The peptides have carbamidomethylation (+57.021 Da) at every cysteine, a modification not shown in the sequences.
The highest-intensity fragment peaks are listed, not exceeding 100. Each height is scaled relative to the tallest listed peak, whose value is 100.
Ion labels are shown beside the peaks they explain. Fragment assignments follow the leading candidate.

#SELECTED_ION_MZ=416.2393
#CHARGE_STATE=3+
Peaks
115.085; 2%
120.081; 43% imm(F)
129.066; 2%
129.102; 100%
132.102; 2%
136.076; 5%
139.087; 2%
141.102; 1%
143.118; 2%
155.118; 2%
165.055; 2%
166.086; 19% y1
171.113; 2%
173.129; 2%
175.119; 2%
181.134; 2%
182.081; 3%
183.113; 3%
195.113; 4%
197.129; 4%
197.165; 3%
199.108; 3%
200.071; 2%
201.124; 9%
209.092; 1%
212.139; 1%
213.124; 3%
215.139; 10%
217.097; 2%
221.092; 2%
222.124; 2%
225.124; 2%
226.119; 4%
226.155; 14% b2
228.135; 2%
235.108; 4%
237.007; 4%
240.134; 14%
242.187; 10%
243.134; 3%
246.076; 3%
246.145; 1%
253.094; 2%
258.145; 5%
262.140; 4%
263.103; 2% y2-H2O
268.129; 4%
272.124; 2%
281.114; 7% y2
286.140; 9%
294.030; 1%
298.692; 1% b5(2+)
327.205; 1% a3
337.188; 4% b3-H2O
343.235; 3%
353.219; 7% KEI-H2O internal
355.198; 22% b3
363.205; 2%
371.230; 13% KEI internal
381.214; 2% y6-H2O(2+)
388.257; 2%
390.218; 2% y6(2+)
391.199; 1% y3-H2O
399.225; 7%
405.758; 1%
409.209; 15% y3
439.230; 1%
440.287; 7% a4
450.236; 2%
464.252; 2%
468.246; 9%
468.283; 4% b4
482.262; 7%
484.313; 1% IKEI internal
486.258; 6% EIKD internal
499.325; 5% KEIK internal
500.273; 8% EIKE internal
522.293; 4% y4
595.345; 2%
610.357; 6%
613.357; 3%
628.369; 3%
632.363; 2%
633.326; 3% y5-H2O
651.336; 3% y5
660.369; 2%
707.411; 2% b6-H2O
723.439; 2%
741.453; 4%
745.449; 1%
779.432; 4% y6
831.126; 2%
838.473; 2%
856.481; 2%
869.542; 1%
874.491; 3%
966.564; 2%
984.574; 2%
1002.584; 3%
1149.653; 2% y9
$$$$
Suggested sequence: PKEIKEIKDF
Confidence in the match: almost certain
Molecular formula: C58H95N13O17
Theoretical neutral mass: 1245.6969 Da
Precursor error: -0.7 ppm
Share of listed intensity explained: 38%
Backbone bonds with an ion: 9 of 9
Source protein: Large ribosomal subunit protein eL38 (rpl-38, O17570)
Protein's organism: Caenorhabditis elegans
Residues whose order the peaks leave open: none

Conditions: The specimen is from Caenorhabditis elegans. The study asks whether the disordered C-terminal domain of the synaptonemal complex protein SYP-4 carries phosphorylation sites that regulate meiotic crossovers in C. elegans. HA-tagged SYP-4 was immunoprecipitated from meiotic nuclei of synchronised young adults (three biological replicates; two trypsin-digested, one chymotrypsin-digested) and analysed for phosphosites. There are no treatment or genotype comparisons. Recorded for this sample: strain: syp-4::ha(ie29); gfp::cosa-1(meIs8); genotype: HA-tagged SYP-4, GFP-tagged COSA-1; material: meiotic nuclei from germline; time: young adult (48 hours after L1); medium: peptone-enriched nematode growth medium with E. coli OP50; treatment: bait: anti-HA antibody (SYP-4::HA); extract: anti-HA immunoprecipitation, in-gel digestion. Protease for the digest: chymotrypsin.